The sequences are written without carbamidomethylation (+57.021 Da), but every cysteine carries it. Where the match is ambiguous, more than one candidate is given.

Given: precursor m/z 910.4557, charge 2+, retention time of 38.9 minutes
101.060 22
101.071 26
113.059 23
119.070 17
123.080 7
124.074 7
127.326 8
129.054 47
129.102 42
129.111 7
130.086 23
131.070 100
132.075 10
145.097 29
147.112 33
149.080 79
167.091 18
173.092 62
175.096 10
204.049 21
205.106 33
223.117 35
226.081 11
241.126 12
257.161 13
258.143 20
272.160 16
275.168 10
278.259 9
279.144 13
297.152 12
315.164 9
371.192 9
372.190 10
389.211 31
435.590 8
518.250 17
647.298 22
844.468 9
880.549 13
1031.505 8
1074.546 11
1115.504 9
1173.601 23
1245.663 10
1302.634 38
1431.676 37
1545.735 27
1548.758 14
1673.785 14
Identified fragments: 101.071 is Imm-Q; 129.102 is y1-H2O; 129.111 is Imm-R; 130.086 is y1-NH3; 145.097 is a2; 147.112 is y1; 173.092 is b2; 257.161 is y2-H2O; 258.143 is y2-NH3; 272.160 is b3; 275.168 is y2; 372.190 is y3-NH3; 389.211 is y3; 518.250 is y4; 647.298 is y5; 844.468 is b8; 1074.546 is b10; 1173.601 is b11; 1245.663 is y10; 1302.634 is b12; 1431.676 is b13; 1545.735 is b14; 1548.758 is y13; 1673.785 is b15
Peptide matches:
1) TAVSSELRTEVEENQK 99%
Modified residues: none | Calculated mass: 1818.8959 Da | Error: +0.5 ppm | Share of listed intensity explained: 50% | Bonds covered: 10 of 15 | From protein: UDP-glucose:glycoprotein glucosyltransferase 1 (UGGT1, Q9NYU2) | Protein positions: 363-378 | Protein's organism: Homo sapiens | Residues the ladder does not order: T1-A2, S4-E6, L7-R8, T9-E10

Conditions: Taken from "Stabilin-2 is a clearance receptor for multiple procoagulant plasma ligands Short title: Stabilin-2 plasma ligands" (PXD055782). Sample from Homo sapiens. Experimental condition: material: cultured cells incubated with human plasma; treatment: human plasma and biotin (TurboID proximity labeling); extract: streptavidin pull-down of biotinylated proteins. Protein cleavage by trypsin. The instrument in this experiment was Q Exactive; ions were fragmented by HCD.